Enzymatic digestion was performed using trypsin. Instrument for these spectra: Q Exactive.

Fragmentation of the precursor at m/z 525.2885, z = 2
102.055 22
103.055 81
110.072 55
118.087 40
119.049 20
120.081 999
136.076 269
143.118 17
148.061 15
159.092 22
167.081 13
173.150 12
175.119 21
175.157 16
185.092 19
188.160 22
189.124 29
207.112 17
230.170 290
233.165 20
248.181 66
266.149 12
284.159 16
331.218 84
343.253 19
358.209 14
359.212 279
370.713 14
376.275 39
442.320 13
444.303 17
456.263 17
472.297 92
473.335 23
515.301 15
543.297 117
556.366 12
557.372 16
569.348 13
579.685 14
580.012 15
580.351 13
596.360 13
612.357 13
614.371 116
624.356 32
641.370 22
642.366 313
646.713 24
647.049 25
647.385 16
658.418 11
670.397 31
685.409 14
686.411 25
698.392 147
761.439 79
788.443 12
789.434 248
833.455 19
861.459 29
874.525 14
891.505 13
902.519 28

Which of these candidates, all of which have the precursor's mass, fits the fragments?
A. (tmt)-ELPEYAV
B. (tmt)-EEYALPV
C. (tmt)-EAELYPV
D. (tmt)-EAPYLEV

A. Compare the matched b and y ions: 7 for A, 2 for B, 2 for C and 2 for D.

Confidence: firm, 98%
Explained peaks: y1 at 118.087 | y2 at 189.124 | b1 at 359.212 | b2 at 472.297 | b3 at 569.348 | b4 at 698.392 | b5 at 861.459 | a1 at 331.218 | a2 at 444.303 | a4 at 670.397 | a5 at 833.455 | immonium E at 102.055 | immonium Y at 136.076 | cleaved tag at 230.170